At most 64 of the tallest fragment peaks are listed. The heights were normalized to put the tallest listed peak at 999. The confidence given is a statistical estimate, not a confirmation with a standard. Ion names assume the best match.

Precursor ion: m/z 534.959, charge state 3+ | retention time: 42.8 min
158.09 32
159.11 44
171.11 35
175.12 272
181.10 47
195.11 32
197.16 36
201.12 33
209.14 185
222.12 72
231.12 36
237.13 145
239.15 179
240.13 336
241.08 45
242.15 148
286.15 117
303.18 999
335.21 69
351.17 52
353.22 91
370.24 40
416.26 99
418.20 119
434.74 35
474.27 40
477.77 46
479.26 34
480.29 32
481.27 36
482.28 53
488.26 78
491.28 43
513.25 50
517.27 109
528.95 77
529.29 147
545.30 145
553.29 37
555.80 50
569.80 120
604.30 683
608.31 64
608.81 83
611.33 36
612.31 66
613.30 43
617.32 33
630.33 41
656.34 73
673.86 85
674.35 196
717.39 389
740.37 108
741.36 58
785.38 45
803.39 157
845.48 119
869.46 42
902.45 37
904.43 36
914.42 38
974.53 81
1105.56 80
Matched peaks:
| m/z | ion |
|---|---|
| 175.12 | y1 +R |
| 303.18 | y2 +Q |
| 418.20 | y3 +D |
| 517.27 | y4 +V |
| 604.30 | y5 +S |
| 717.39 | y6 +L |
| 845.48 | y7 +K |
| 974.53 | y8 +E |
| 1105.56 | y9 +M |
| 553.29 | y9 2+ |
| 617.32 | y10 2+ +Q |
| 673.86 | y11 2+ +L |
| 370.24 | b3 +QKL |
| 158.09 | y1-NH3 |
| 286.15 | y2-NH3 |
| 608.31 | y10-H2O 2+ |
| 608.81 | y10-NH3 2+ |
| 239.15 | b2-H2O |
| 240.13 | b2-NH3 |
| 353.22 | b3-NH3 |
| 480.29 | b4-H2O |
| 481.27 | b4-NH3 |
| 611.33 | b5-H2O |
| 612.31 | b5-NH3 |
| 740.37 | b6-H2O |
| 741.36 | b6-NH3 |
| 434.74 | b7-H2O 2+ |
| 491.28 | b8-H2O 2+ |
| 528.95 | parent-H2O 3+ |
| 529.29 | parent-NH3 3+ |
| 201.12 | int LS |
| 242.15 | int LQ |
Sequence: QKLQMEKLSVDQR
Chance of being right: 0.99
Modifications: none | Chemical formula: C67H119N21O22S | Explained intensity: 68% | Protein match: Non-muscle myosin II heavy chain (Q8SWQ7) | Protein positions: 968-980 | Observed mass: 1601.855 Da | Order taken from the database: Q1-K2

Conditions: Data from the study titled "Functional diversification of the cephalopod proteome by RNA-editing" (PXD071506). Species in the dataset: Homo sapiens and Doryteuthis pealeii. Protein digestion was performed with trypsin. The fragmentation method was HCD, and the measurements were made on Orbitrap Exploris 480.